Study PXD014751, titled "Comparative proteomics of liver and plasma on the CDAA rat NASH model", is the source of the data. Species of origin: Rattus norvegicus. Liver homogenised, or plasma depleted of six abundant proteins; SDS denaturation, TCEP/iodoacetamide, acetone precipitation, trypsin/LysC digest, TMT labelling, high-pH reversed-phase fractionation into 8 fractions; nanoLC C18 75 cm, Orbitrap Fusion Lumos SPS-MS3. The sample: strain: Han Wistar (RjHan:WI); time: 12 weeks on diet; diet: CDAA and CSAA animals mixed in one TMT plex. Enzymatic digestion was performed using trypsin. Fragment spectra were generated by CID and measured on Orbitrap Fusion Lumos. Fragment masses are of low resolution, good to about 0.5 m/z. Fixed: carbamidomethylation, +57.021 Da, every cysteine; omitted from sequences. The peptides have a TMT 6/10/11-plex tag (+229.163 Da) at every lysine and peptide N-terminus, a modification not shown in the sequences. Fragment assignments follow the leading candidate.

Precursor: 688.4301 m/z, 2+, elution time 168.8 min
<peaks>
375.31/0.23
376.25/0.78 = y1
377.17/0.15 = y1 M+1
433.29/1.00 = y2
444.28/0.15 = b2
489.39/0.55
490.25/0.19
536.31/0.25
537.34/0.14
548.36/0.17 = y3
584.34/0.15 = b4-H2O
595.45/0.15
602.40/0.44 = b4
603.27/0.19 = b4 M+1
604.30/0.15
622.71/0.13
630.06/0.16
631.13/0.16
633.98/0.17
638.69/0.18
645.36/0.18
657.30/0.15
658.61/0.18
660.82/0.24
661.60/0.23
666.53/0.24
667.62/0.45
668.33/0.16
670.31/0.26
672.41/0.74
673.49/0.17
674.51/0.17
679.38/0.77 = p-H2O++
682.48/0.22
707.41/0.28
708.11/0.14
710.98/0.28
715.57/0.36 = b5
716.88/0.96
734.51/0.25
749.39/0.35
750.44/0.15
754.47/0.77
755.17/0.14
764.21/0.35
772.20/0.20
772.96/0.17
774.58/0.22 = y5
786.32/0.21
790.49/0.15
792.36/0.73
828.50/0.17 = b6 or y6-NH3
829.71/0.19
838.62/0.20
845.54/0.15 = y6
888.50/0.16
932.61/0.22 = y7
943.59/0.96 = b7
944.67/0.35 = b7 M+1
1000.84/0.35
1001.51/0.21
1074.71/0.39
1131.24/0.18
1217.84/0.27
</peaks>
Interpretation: TLSALLDGK, firm
PTMs: only the fixed ones
Formula: C56[13C]8H112N12[15N]2O18
Mass error: -2.3 ppm
Intensity explained: 33%
Protein: Non-selective voltage-gated ion channel VDAC1 (Vdac1, Q9Z2L0)
Residues: 258-266
Protein's organism: Rattus norvegicus